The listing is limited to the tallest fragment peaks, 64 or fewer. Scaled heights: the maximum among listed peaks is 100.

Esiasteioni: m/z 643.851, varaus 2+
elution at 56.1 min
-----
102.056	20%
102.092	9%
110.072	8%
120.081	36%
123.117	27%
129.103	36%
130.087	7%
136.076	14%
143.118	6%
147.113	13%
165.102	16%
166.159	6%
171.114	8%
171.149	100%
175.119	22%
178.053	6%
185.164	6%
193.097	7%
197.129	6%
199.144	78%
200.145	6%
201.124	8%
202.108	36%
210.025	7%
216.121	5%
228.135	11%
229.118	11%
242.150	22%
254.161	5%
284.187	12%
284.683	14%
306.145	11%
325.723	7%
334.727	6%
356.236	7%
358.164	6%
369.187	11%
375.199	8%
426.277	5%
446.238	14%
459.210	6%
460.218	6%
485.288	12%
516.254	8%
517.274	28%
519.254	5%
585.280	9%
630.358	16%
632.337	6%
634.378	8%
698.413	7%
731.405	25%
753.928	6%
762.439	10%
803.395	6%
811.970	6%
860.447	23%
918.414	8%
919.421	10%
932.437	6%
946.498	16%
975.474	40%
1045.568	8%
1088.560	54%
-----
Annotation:
171.15: a2
199.14: b2
1088.56: y10
975.47: y9
517.27: y5
731.41: y7
860.45: y8
175.12: y1
102.06: Imm-E
630.36: y6
446.24: y4
229.12: int. LD
375.20: y3
201.12: int. LD-CO
358.16: int. LDE
459.21: int. LDET
Top candidate: VVLDETLAAAER
Confidence in the match: 99%
Modified residues: none | Formula: C55H95N15O20 | Monoisotopic mass: 1285.6878 Da | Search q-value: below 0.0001 | Protein: Uncharacterized protein (Esi_0083_0066, D7G7I3) | Species: Ectocarpus siliculosus | Neutral mass: 1285.687 Da

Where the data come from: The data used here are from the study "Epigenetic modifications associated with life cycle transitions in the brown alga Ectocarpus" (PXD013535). This sample is of Ectocarpus siliculosus origin. The proteins were cleaved with trypsin. Data were collected with HCD fragmentation on Q Exactive HF-X.